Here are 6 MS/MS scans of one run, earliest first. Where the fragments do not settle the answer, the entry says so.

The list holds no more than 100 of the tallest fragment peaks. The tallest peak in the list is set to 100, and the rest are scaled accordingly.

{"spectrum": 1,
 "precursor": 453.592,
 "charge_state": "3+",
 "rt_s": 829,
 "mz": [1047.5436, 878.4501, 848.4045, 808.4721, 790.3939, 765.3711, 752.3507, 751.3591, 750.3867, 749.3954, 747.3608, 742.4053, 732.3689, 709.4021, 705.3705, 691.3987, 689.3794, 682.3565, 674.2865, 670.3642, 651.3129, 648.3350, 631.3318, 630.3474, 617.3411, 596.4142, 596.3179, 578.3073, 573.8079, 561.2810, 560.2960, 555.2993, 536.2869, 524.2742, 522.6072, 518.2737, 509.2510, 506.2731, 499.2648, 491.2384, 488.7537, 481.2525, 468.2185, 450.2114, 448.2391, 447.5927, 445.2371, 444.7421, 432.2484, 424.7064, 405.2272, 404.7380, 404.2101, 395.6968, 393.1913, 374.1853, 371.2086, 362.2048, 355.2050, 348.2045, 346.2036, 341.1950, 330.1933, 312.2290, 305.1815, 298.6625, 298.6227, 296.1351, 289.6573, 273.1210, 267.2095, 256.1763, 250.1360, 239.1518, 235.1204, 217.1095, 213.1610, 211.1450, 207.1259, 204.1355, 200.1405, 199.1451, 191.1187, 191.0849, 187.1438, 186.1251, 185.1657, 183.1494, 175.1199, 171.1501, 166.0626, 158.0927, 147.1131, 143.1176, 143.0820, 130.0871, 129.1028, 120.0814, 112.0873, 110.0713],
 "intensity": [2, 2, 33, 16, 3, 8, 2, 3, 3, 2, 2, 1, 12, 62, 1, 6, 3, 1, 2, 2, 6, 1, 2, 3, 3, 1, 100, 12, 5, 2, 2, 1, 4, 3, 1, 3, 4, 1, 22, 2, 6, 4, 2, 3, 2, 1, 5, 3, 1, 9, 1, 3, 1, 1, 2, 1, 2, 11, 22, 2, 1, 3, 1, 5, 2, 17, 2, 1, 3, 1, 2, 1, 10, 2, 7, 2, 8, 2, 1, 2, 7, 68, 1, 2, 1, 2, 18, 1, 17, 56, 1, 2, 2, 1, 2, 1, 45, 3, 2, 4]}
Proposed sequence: VLVAKPGLD(-h2o)GHDR
P(correct): 70%
Other possibilities: VLVAKPGLDGHD(-h2o)R 10%
Peak assignments for the first candidate: 848.4045 y8; 185.1657 a2; 175.1199 y1; 424.7064 y8^2+; 213.1610 b2; 488.7537 y9^2+; 312.2290 b3; 573.8079 y11^2+; 110.0713 immonium H; 751.3591 y7; 630.3474 y12^2+; 524.2742 y10^2+; 112.0873 immonium R-17; 158.0927 y1-17; 1047.5436 y10; 447.5927 precursor-18^3+; 273.1210 y2-17

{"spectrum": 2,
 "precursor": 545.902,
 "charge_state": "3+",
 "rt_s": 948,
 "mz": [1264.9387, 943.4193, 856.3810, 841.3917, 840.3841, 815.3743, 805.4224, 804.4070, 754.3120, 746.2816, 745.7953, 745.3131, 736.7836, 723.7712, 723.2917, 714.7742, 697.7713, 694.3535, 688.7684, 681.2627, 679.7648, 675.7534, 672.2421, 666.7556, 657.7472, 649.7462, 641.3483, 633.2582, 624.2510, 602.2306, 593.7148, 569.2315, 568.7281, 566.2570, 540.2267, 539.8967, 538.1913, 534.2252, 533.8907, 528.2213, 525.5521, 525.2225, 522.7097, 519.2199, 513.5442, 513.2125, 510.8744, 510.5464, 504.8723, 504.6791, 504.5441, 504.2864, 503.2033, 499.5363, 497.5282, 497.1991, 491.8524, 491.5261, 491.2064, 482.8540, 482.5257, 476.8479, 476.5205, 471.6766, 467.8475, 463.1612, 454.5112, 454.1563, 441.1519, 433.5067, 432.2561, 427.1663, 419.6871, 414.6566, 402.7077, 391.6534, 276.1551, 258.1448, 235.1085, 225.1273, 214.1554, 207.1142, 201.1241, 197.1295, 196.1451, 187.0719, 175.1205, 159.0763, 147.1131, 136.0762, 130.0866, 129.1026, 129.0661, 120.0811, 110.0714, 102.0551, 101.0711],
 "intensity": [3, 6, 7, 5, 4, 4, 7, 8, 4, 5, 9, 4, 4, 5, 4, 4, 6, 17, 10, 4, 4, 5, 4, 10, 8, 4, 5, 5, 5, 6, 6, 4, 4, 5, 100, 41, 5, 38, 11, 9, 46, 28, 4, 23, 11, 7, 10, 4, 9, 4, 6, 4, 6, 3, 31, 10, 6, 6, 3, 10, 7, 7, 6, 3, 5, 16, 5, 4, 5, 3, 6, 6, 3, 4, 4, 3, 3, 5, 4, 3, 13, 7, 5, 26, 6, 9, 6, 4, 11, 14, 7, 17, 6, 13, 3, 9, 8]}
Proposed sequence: QIEETTSDFDREK with a calcium ion in place of two protons (+37.947 Da) (unlocalised)
P(correct): 75%
Peak assignments: 540.2267 precursor-17^3+; 539.8967 precursor-18^3+; 694.3535 y5; 129.1026 y1-18; 120.0811 immonium F; 214.1554 a2; 147.1131 y1; 688.7684 y11-18^2+; 102.0551 immonium E; 745.7953 y12-17^2+; 101.0711 a1; 130.0866 y1-17; 697.7713 y11^2+; 432.2561 y3; 258.1448 y2-18; 624.2510 y10-18^2+; 633.2582 y10^2+; 736.7836 b12-17^2+; 569.2315 y9^2+ iso1; 568.7281 y9^2+; 745.3131 y12-18^2+; 754.3120 y12^2+; 276.1551 y2; 225.1273 b2-17

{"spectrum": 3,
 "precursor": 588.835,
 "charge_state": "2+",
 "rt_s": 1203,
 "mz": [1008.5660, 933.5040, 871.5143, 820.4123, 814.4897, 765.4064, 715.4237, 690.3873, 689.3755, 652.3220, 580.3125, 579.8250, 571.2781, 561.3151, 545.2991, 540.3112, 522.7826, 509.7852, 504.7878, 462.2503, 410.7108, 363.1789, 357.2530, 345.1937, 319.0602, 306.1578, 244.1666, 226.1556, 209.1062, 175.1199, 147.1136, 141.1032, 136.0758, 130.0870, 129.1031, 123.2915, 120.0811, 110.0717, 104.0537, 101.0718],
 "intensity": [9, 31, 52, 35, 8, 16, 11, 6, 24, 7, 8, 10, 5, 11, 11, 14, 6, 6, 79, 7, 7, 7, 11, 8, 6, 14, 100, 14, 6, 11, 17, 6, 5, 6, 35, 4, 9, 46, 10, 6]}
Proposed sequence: PAHGVVQMLPK
P(correct): 99%
Peak assignments: 244.1666 y2; 504.7878 y9^2+; 871.5143 y8; 110.0717 immonium H; 820.4123 b8; 129.1031 y1-18; 933.5040 b9; 689.3755 b7; 147.1136 y1; 226.1556 y2-18; 306.1578 b3; 540.3112 y10^2+; 715.4237 y6; 561.3151 b6; 357.2530 y3; 579.8250 precursor-18^2+; 104.0537 immonium M; 1008.5660 y9; 814.4897 y7; 345.1937 b7^2+; 580.3125 precursor-17^2+; 410.7108 b8^2+; 363.1789 b4; 462.2503 b5; 209.1062 int. AH; 101.0718 immonium Q; 141.1032 a2; 130.0870 y1-17

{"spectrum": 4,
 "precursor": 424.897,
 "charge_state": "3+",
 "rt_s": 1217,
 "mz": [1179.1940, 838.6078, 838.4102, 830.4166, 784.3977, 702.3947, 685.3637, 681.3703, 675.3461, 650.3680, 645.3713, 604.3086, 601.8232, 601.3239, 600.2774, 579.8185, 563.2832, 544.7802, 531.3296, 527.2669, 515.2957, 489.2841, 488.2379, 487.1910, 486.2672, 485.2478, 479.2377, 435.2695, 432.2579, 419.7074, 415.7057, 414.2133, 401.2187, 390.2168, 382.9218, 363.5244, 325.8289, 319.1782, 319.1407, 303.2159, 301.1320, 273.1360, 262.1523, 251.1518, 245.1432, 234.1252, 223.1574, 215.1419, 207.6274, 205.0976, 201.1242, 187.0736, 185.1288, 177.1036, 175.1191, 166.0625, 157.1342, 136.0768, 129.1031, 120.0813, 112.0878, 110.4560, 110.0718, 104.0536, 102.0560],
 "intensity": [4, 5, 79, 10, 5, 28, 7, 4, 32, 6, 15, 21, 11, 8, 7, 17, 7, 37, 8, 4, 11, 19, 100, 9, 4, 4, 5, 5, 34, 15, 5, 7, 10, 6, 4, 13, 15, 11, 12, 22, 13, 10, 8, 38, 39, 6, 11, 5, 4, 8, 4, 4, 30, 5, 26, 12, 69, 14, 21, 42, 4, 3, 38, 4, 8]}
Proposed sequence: ALLHYADGEKR
P(correct): 99%
Peak assignments: 488.2379 y8^2+; 838.4102 y7; 157.1342 a2; 245.1432 y4^2+; 110.0718 immonium H; 251.1518 int. LH; 544.7802 y9^2+; 432.2579 y3; 675.3461 y6; 185.1288 b2; 175.1191 y1; 303.2159 y2; 604.3086 y5; 489.2841 y4; 325.8289 y8^3+; 419.7074 y7^2+; 136.0768 immonium Y; 363.5244 y9^3+; 301.1320 int. HY; 223.1574 int. LH-28; 601.8232 y10^2+ iso1; 273.1360 int. HY-28; 401.2187 y10^3+; 102.0560 immonium E; 601.3239 y10^2+; 414.2133 int. LHY; 784.3977 b7; 479.2377 y8-18^2+; 435.2695 b4; 187.0736 int. AD; 207.6274 y3-18^2+; 112.0878 immonium R-17

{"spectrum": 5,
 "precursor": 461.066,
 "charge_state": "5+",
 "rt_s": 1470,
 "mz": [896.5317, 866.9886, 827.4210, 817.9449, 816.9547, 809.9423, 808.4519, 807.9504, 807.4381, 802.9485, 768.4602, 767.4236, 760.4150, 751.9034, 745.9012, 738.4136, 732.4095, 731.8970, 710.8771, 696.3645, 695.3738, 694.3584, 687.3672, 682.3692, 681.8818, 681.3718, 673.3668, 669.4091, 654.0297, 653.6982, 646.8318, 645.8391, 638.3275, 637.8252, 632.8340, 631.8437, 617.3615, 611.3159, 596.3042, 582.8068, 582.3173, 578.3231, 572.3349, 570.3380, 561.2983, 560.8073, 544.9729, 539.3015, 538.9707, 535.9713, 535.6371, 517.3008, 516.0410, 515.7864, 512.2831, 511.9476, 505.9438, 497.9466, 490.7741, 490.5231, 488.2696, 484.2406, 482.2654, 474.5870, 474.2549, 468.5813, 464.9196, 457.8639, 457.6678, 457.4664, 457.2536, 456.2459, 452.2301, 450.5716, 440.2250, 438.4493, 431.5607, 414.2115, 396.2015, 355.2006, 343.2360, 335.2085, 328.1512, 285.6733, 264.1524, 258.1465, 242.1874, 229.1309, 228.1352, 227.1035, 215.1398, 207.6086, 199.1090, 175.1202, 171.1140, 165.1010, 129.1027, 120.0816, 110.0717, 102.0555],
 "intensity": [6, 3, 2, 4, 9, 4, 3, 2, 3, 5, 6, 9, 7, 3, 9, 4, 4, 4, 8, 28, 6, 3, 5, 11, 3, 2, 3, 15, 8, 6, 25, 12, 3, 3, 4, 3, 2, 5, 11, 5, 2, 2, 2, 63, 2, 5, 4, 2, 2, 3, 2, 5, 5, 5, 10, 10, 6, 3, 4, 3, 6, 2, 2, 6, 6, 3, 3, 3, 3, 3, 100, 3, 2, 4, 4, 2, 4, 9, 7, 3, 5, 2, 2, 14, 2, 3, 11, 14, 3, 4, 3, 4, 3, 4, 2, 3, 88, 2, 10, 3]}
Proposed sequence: IKTPEKELEISHGAVVLAT(-h2o)GAR
P(correct): 85%
Peak assignments: 457.2536 y5; 570.3380 y6; 669.4091 y7; 229.1309 y5^2+; 285.6733 y6^2+; 242.1874 b2; 512.2831 b14^3+ iso1; 110.0717 immonium H; 511.9476 b14^3+; 816.9547 b15^2+; 767.4236 b14^2+; 654.0297 y19^3+ iso1; 488.2696 b13^3+; 896.5317 y10; 653.6982 y19^3+; 560.8073 y12^2+; 687.3672 y20^3+; 343.2360 b3; 517.3008 y11^2+; 802.9485 y16^2+; 544.9729 b15^3+; 440.2250 y5-17; 731.8970 b13^2+; 227.1035 int. PE; 738.4136 y15^2+; 175.1202 y1; 535.9713 y16^3+ iso1; 355.2006 int. PEK; 228.1352 int. GAV; 808.4519 b7-18; 102.0555 immonium E; 457.6678 precursor-17^5+; 199.1090 int. TP; 866.9886 y17^2+; 457.8639 precursor-17^5+ iso1; 673.3668 y14-17^2+; 457.4664 precursor-18^5+; 456.2459 int. KTPE; 681.8818 y14^2+; 258.1465 int. EK; 484.2406 int. PEKE; 171.1140 int. AV; 578.3231 y17^3+; 535.6371 y16^3+; 335.2085 y7^2+; 807.9504 b15-18^2+; 328.1512 int. TPE; 438.4493 y21^5+; 617.3615 y13^2+

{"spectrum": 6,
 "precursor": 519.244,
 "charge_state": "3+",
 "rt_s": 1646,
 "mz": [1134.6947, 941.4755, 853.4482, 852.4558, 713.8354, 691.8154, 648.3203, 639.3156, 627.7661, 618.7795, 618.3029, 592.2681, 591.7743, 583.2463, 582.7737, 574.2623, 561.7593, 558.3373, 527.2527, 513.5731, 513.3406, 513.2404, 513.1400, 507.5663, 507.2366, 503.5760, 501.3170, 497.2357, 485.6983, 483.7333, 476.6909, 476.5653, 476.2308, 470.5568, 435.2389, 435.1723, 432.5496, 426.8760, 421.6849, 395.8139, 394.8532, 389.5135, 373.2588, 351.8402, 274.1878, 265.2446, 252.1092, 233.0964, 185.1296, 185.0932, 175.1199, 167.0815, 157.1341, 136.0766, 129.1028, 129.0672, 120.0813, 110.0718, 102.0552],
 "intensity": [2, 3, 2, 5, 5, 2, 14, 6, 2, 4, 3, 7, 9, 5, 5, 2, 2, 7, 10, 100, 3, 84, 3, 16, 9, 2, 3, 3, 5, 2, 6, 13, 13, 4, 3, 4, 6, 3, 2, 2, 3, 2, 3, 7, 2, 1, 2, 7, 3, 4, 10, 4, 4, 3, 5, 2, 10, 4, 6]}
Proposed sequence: EMLESLQEGQVVR with a calcium ion in place of two protons (+37.947 Da); the site is not settled
P(correct): 90%
Peak assignments: 513.5731 precursor-17^3+; 513.2404 precursor-18^3+; 648.3203 y11^2+; 476.5653 y12^3+ iso1; 476.2308 y12^3+; 527.2527 y9^2+; 175.1199 y1; 591.7743 y10^2+; 558.3373 y5; 233.0964 a2; 432.5496 y11^3+; 102.0552 a1; 639.3156 y11-18^2+; 713.8354 y12^2+; 582.7737 y10-18^2+; 394.8532 y10^3+; 373.2588 y3; 501.3170 y4; 274.1878 y2; 483.7333 y8^2+

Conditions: Sample source (organism): Desulfofundulus sp. TPOSR. Conditions of this sample: strain: TPOSR (DSM 110707); genome: GCF_011393055.1; material: cells; treatment: lactate (20 mM) as electron donor; time: mid-exponential phase. Proteolysis was carried out with trypsin. The mass spectrometer used was Orbitrap Exploris 480, with HCD as the fragmentation method.